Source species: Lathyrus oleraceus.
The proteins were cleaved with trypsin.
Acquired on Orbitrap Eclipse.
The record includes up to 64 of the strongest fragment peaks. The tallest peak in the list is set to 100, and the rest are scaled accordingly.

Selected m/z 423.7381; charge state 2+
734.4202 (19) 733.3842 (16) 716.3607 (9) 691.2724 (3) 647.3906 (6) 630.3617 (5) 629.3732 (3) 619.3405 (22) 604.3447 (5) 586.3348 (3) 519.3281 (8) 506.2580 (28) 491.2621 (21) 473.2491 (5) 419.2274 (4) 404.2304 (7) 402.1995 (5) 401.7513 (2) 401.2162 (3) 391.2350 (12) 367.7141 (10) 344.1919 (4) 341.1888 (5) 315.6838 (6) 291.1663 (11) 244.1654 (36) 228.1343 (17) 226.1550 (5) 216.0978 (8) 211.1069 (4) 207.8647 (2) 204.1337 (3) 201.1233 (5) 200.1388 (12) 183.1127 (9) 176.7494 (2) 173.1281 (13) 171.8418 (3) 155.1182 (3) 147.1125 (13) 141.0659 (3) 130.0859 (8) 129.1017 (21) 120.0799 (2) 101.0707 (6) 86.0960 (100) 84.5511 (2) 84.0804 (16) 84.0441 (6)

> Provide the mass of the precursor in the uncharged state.
A neutral mass of 845.462 Da follows from (m/z − 1.00728) × 2.

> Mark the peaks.
147.1125 → y1
204.1337 → y2
291.1663 → y3
419.2274 → y4
506.2580 → y5
619.3405 → y6
733.3842 → y7
228.1343 → b2
129.1017 → y1-H2O
130.0859 → y1-NH3
401.2162 → y4-H2O
402.1995 → y4-NH3
716.3607 → y7-NH3
211.1069 → b2-NH3
200.1388 → a2
216.0978 → internal SQ
84.0441 → Imm-Q-NH3
84.0804 → Imm-K-NH3
86.0960 → Imm-L/I
101.0707 → Imm-Q

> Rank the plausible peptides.
1. INISQSGK: near certain
Probably co-isolated: LSQKFPK/2 at m/z 424.26, with b2 201.1233, y2 244.1654, y3 391.2350, y4 519.3281, b5 604.3447, y5 647.3906, y6 734.4202